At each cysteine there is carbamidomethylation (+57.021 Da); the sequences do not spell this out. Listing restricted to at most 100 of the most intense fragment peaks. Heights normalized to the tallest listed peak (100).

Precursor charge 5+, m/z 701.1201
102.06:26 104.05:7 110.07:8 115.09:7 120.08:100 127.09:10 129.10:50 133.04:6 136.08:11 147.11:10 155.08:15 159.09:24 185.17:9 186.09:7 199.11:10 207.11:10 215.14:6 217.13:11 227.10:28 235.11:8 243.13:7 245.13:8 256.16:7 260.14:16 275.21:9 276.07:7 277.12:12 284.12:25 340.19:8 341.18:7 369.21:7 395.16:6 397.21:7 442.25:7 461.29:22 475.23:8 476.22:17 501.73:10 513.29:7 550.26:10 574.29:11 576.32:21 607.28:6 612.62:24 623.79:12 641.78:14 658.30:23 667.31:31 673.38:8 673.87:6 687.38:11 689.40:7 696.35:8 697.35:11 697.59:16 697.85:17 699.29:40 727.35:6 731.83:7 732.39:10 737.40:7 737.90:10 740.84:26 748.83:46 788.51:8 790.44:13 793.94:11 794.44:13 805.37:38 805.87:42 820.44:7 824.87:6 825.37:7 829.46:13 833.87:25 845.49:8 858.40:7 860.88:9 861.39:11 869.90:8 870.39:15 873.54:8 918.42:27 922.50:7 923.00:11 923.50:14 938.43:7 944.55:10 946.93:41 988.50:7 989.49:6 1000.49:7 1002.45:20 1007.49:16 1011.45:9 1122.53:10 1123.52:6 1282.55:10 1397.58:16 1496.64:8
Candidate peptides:
  MKSEPDKADPFSFEGPEIVDCDGCTIDWKK - secure, 99%
Calculated monoisotopic mass: 3500.5574 Da | Matched intensity: 75% | Cleavages seen: 22 of 29 | Taxon: Homo sapiens | Neutral mass: 3500.564 Da | Order not shown by the fragments: M1-K2, S3-E4, P5-D9, G23-C24
Fragment matches: Imm-E 102.06, Imm-M 104.05, Imm-F 120.08, internal GP-CO 127.09, y1-H2O 129.10, Imm-C(cam) 133.04, y1 147.11, internal GP 155.08, Imm-W 159.09, internal EP-CO 199.11, internal FS-CO 207.11, internal TI 215.14, internal PF-CO 217.13, internal EP 227.10, internal FS 235.11, internal EI 243.13, internal PF 245.13, b2 260.14, y2 275.21, internal DC 276.07, internal FE 277.12, internal ADP 284.12, internal PEI 340.19, internal PDK 341.18, internal GPEI 397.21, y3 461.29, b4 476.22, b9(2+) 501.73, b10(2+) 550.26, y4 576.32, y15(3+) 612.62, b11(2+) 623.79, y10(2+) 641.78, b12-H2O(2+) 658.30, b12(2+) 667.31, y5 689.40, y11(2+) 699.29, b13-H2O(2+) 731.83, b13(2+) 740.84, y12(2+) 748.83, y6 790.44, b14(2+) 805.37, b14(2+)+i 805.87, b15-H2O(2+) 824.87, b15-NH3(2+) 825.37, b15(2+) 833.87, y14-H2O(2+) 860.88, y14-H2O(2+)+i 861.39, y14(2+) 869.90, b8-NH3 870.39, y15(2+) 918.42, b17(2+) 946.93, y8-H2O 989.49, b9 1002.45, y8 1007.49, y17(2+) 1011.45, y9 1122.53, y10 1282.55, y11 1397.58, y12 1496.64

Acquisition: Origin (species): Homo sapiens. The sample was digested using trypsin. Fragmentation technique: HCD.